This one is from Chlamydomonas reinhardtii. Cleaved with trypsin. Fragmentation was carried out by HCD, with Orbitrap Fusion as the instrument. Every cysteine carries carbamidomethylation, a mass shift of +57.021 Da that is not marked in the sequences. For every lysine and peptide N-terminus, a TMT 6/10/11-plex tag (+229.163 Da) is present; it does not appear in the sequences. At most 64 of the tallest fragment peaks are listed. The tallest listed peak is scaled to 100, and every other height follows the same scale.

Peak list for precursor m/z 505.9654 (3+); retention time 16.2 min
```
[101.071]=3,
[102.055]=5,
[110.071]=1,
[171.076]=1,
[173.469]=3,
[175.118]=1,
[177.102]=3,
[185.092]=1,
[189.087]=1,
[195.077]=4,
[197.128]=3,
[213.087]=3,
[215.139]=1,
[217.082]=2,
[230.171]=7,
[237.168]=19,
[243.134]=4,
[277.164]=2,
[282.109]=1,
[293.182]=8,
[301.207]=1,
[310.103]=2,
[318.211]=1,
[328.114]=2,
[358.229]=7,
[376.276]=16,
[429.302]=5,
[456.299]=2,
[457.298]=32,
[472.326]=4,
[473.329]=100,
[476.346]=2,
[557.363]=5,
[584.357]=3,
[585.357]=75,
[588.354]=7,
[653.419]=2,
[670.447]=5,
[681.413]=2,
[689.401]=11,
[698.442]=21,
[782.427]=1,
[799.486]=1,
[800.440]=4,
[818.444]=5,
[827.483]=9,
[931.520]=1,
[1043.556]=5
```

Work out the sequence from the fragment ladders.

Precursor: m/z 505.9654; charge: 3+; neutral mass: 1514.874 Da.

y series | from C-terminus | start H2O + H+ (19.018):
y1 376.276: +357.258 = K(+229.16)
y2 473.329: +97.053 = P
y3 588.354: +115.025 = D
y4 689.401: +101.047 = T
y5 818.444: +129.043 = E
From the last y ion up to MH+: 697.44 = a gap that this step does not resolve

The b series is read from the N-terminus and starts from a proton (1.007):
b1 301.207: +300.200 = A with the terminal +229.16
b2 358.229: +57.022 = G
b3 457.298: +99.069 = V
b4 585.357: +128.059 = Q
b5 698.442: +113.085 = L/I
b6 827.483: +129.041 = E
b8 1043.556: +216.073 = tentatively D + T, or E + S, order unknown
Beyond the last b ion, up to the whole peptide (MH+, less water): 454.32 = tentatively K(+229.16) + P, order unknown

AGVQIETDPK, calculated mass 1514.871 Da, is the peptide that was matched. The steps do not tell L from I, so the letters chosen there are not shown by the ladders.

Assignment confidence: 99%
Ions assigned: [(101.071, "imm. Q"), (102.055, "imm. E"), (185.092, "int DP-CO"), (189.087, "int TD-CO"), (213.087, "int DP"), (215.139, "int IE-CO"), (217.082, "int TD"), (230.171, "whole tag"), (237.168, "y2++"), (243.134, "int IE"), (301.207, "b1"), (358.229, "b2"), (376.276, "y1"), (429.302, "a3"), (456.299, "y2-NH3"), (457.298, "b3"), (473.329, "y2"), (557.363, "a4"), (585.357, "b4"), (588.354, "y3"), (670.447, "a5"), (681.413, "b5-NH3"), (689.401, "y4"), (698.442, "b5"), (799.486, "a6"), (800.440, "y5-H2O"), (818.444, "y5"), (827.483, "b6"), (1043.556, "b8")]